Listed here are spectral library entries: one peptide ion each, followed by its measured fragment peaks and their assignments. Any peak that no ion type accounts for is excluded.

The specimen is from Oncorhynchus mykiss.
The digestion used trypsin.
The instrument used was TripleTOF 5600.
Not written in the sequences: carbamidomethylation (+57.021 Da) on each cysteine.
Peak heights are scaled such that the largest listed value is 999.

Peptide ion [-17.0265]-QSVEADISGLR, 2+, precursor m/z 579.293
288.201 66 y2+
298.145 235 b3+
399.190 82 a4+
415.233 66 y4-NH3+
427.187 224 b4+
432.256 858 y4+
480.209 88 b5-H2O+
545.343 544 y5+
613.248 221 b6+
660.369 856 y6+
731.403 999 y7+
842.432 200 y8-H2O+
860.442 363 y8+
Certainty: 0.99

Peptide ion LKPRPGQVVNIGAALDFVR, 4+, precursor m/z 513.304
225.159 13 b2-NH3+
242.188 78 b2+
274.184 20 y2+
283.139 26 int. PGQ
360.709 27 y6++
404.221 19 y3-NH3+
421.254 374 y3+
424.740 79 y8++
438.776 59 b8++
481.273 32 y9++
518.264 39 y4-H2O+
536.281 999 y4+
587.843 32 y11++
630.385 169 b12++
635.368 39 int. PRPGQV
649.365 563 y5+
720.411 454 y6+
777.479 62 b7+
791.445 307 y7+
848.466 567 y8+
961.537 62 y9+
975.621 71 b9+
1089.650 374 b10+
1174.651 26 y11+
1259.760 39 b12+
1330.794 288 b13+
1401.839 177 b14+
Certainty: 0.99

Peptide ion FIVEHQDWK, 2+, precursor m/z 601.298
233.163 669 a2+
261.163 495 b2+
333.194 586 y2+
713.339 413 y5+
842.378 330 y6+
869.411 664 b7+
923.443 252 y7-H2O+
941.442 999 y7+
Certainty: 0.90